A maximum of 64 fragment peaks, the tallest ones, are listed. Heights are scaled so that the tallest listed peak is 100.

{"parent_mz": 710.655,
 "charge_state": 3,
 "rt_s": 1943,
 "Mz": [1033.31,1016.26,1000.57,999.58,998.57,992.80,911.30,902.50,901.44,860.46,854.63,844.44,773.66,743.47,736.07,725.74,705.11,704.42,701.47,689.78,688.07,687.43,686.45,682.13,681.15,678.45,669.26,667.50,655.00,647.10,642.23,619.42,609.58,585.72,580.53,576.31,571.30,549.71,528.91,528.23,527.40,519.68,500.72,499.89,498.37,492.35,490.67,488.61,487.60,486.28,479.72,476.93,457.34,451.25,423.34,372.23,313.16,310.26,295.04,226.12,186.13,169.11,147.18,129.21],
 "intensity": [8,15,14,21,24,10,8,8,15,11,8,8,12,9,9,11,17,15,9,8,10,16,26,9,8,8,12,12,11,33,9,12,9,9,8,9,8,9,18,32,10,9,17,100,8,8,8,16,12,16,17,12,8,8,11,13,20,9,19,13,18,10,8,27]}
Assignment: (cam)-AGEMGGGSGNTGVPGASPAAEGNK (prob. 35%)
Measured neutral mass: 2128.943 Da
Annotated peaks: 147.18 y1 | 686.45 y7 | 773.66 y8 | 844.44 y9 | 901.44 y10 | 998.57 y11 | 499.89 y11^2+ | 549.71 y12^2+ | 186.13 b2 | 704.42 b8 | 129.21 b1 or y1-H2O | 992.80 b23^2+ or y23-H2O^2+ | 902.50 y10 13C

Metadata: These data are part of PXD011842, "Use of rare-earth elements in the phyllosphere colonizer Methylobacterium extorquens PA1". Sampled organism(s): Methylorubrum extorquens PA1. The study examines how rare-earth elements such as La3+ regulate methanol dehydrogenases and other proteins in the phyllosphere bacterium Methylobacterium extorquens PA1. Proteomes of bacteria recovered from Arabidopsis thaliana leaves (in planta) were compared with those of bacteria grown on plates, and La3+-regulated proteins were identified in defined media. Sample details: strain: PA1; material: bacterial cells. Peptides were generated by digestion with trypsin. Instrument = Orbitrap Fusion; fragmentation = HCD. Fragment tolerance: 0.5 m/z.